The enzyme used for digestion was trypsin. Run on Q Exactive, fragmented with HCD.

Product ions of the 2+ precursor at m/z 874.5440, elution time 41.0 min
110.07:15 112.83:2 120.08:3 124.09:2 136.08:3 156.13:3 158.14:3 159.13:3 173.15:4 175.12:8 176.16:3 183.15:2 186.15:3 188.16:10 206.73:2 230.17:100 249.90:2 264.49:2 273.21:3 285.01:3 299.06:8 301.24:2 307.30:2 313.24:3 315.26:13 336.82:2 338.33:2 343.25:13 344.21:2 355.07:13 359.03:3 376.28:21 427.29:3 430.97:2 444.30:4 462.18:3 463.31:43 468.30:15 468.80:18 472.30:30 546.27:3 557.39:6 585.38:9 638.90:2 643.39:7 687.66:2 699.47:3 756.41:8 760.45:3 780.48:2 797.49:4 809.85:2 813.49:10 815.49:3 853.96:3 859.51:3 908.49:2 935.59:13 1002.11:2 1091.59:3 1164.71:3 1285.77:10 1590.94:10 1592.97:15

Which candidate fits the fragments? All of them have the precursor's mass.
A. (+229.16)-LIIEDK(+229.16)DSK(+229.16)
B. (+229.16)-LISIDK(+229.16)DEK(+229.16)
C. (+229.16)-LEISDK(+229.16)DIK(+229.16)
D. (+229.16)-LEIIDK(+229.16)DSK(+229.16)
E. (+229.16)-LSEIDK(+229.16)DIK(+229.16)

Option D. Tally of matched b and y ions: 8 for A, 2 for B, 5 for C, 11 for D and 2 for E.

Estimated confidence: very high, 98%
Peak identities: tag ion at 230.17; a(1) at 315.26; b(1) at 343.25; y(1) at 376.28; a(2) at 444.30; y(2) at 463.31; y(4)++ at 468.30; y(4)++ M+1 at 468.80; b(2) at 472.30; a(3) at 557.39; b(3) at 585.38; y(7)++ at 638.90; b(7)++ at 643.39; internal-IIDK(+229.16) at 699.47; b(5) at 813.49; y(4) at 935.59; b(7) at 1285.77